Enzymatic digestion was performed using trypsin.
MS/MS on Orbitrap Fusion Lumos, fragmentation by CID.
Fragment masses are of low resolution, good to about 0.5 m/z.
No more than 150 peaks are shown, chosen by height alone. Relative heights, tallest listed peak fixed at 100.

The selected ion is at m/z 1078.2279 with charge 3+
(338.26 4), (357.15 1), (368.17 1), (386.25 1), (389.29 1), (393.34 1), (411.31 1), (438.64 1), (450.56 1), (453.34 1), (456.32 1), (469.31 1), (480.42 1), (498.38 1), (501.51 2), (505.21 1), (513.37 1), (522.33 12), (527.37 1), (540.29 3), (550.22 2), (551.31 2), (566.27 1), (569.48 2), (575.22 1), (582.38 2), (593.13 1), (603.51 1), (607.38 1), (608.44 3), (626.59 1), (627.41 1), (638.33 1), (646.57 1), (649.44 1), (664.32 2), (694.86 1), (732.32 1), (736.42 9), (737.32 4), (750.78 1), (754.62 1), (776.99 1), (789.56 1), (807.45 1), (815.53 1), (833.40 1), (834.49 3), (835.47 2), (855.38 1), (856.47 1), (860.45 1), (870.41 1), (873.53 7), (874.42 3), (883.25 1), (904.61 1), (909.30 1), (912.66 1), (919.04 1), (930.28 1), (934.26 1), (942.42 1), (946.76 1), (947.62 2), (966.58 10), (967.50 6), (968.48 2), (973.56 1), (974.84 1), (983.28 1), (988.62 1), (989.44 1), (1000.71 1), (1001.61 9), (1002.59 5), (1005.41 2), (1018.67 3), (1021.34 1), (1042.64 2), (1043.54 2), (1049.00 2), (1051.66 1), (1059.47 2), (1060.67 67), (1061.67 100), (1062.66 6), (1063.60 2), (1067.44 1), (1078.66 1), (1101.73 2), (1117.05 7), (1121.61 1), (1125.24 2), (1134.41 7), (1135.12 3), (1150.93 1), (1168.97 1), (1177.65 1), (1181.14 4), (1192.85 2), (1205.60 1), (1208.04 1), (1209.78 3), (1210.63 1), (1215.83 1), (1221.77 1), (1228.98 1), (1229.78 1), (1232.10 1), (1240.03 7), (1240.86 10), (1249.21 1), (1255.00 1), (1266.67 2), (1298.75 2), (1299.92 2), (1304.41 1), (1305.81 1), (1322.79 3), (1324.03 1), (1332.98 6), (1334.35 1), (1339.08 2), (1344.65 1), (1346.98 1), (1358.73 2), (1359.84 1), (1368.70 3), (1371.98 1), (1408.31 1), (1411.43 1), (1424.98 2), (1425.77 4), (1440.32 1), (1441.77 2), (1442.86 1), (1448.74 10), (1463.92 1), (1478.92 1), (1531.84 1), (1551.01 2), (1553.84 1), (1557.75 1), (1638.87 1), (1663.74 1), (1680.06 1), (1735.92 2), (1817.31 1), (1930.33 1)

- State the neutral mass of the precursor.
  Mass (neutral) 3231.662 Da, computed as (m/z − 1.00728) × 3.

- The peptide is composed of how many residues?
  Residues: 29.

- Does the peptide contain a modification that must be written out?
  None to report.

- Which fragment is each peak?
  338.26 (y2) | 736.42 (y6) | 873.53 (y7) | 1001.61 (y8) | 1358.73 (y11) | 1134.41 (y19++) | 1424.98 (y25++) | 966.58 (b10) | 1448.74 (b27++) | 608.44 (b7-H2O) | 834.49 (b9-NH3) | 737.32 (y6 13C) | 835.47 (b9-NH3 13C) | 874.42 (y7 13C) | 967.50 (b10 13C) | 1359.84 (y11 13C)

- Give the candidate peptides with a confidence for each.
  ATLVIAGKPDPEVAHLFDELDKHPSVDYR - 0.99

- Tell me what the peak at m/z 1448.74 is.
  m/z 1448.74, ion b27++, the first 27 residues (ATLVIAGKPDPEVAHLFDELDKHPSVD), charge 2+.

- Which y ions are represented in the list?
  y2, y6, y7, y8, y11, y19 and y25.